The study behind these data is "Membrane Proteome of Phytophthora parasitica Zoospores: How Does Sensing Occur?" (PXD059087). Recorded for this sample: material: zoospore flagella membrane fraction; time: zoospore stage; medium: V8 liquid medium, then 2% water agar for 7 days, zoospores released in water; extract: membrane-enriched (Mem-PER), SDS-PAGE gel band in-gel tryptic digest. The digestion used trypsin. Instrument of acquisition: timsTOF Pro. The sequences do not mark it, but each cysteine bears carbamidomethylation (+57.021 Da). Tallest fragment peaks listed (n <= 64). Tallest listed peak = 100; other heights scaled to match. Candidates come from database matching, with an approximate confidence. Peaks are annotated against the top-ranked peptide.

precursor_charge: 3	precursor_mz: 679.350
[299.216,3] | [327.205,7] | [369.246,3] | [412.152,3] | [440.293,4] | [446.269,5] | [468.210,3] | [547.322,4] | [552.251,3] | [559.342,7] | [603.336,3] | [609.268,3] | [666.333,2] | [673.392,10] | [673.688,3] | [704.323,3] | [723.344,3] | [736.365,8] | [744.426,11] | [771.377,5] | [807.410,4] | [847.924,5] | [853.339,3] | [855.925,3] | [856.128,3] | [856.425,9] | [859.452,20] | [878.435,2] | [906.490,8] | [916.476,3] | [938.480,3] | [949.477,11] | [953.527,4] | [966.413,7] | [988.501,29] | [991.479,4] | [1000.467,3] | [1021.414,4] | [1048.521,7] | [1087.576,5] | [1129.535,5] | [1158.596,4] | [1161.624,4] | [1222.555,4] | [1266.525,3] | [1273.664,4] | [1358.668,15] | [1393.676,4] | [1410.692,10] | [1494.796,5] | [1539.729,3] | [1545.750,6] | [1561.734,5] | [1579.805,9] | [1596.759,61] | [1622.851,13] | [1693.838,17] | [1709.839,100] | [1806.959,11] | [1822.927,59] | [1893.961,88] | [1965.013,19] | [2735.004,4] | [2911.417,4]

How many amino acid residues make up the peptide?
It has 20 residues.

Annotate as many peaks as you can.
{"446.269": "y4", "559.342": "y5 +L", "673.392": "y6 +N", "744.426": "y7 +A", "859.452": "y8 +D", "988.501": "y9 +E", "1087.576": "y10 +V", "1158.596": "y11 +A", "1410.692": "y13 +HN(+0.98)", "1539.729": "y14 +E", "1596.759": "y15 +G", "1709.839": "y16 +L", "1822.927": "y17 +I", "1893.961": "y18 +A", "1965.013": "y19 +A", "327.205": "b4", "440.293": "b5 +L", "878.435": "b9", "949.477": "b10 +A", "1393.676": "y13-17", "938.480": "y18-18^2"}

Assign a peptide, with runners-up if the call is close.
AAAILGEHN(+0.98)AVEDANLDLAK [95%]

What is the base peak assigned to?
For m/z 1709.839, the assignment is y16: the last 16 residues (LGEHNAVEDANLDLAK), charge 1+.

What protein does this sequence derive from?
ATP synthase subunit b (AM587_10010701, A0A0W8AZE8), residues 115 to 134; number of other genes with the same peptide: 2.

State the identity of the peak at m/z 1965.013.
The peak at m/z 1965.013 is y19: the last 19 residues (AAILGEHNAVEDANLDLAK), charge 1+.

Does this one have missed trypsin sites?
No missed sites.